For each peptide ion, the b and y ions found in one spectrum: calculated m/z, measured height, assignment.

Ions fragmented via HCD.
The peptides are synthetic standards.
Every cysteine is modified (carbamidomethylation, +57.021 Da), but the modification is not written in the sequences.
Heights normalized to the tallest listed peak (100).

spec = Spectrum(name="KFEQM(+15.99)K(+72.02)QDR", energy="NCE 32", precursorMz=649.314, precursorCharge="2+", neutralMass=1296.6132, peak_mz=[175.119,276.171,290.146,405.213,418.204,447.211,511.732,533.272,585.266,618.321,765.356,880.423,893.415,1008.482,1022.457,1123.509,1169.526], rel_int=[100,19,12,26,25,1,9,5,27,63,15,11,45,4,93,17,53], ann=["y1","b2","y2","b3","y3","y6++","y7++","b4","y8++","y4","y5","b6","y6","b7","y7","b8","y8"])

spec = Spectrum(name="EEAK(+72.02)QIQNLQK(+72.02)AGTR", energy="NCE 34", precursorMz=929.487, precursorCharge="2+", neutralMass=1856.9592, peak_mz=[175.119,259.092,276.167,330.130,333.188,404.225,530.246,604.341,658.304,732.400,771.388,845.484,899.447,959.527,1087.585,1126.574,1200.670,1328.728,1528.844,1599.881], rel_int=[16,12,4,6,35,37,11,34,8,40,5,25,2,57,100,3,90,69,10,4], ann=["y1","b2","y2","b3","y3","y4","b4","y5","b5","y6","b6","y7","b7","y8","y9","b9","y10","y11","y12","y13"])

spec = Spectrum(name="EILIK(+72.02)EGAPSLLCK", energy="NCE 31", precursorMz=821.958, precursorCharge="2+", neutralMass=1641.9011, peak_mz=[147.113,243.134,356.218,469.302,612.348,669.418,700.895,788.433,798.461,845.455,1287.698], rel_int=[23,100,80,15,2,7,9,2,1,11,1], ann=["y1","b2","b3","b4","b11++","b5","y12++","y7","b6","y8","y11"])

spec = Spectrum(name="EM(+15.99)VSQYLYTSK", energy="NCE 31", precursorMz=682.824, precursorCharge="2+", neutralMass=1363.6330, peak_mz=[147.113,234.145,277.085,335.193,376.154,495.251,498.256,611.340,774.403,902.462,989.494,1088.562], rel_int=[26,52,73,90,13,17,54,16,74,34,100,56], ann=["y1","y2","b2","y3","b3","y8++","y4","y5","y6","y7","y8","y9"])